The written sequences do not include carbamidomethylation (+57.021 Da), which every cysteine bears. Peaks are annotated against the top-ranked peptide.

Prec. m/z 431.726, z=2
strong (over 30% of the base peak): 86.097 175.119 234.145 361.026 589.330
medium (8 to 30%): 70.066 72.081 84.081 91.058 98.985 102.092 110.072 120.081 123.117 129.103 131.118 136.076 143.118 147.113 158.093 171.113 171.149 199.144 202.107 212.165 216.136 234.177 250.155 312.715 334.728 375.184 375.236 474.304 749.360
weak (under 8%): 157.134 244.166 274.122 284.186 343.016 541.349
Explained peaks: 175.119 y1, 375.236 y3, 474.304 y4, 589.330 y5, 749.360 y6, 375.184 y6++, 274.122 b2, 158.093 y1-NH3, 72.081 Imm-V, 86.097 Imm-L/I
ID: LCDVSLR
Probability correct: 0.99
Close rivals: none
Bonds covered: 5 of 6; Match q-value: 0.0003; Protein's organism: Ectocarpus siliculosus; Neutral mass: 861.437 Da

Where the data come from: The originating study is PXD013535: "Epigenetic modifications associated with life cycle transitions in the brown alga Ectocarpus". Species: Ectocarpus siliculosus. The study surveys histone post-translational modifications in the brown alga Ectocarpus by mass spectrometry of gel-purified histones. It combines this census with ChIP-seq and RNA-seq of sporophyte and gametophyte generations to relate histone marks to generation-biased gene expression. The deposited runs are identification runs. Conditions of this sample: strain: Ec32; material: histones from isolated nuclei; extract: acid-extracted histones, SDS-PAGE gel band, protease digest. Cleavage enzyme: trypsin. Acquisition details: instrument Q Exactive HF-X, fragmentation HCD.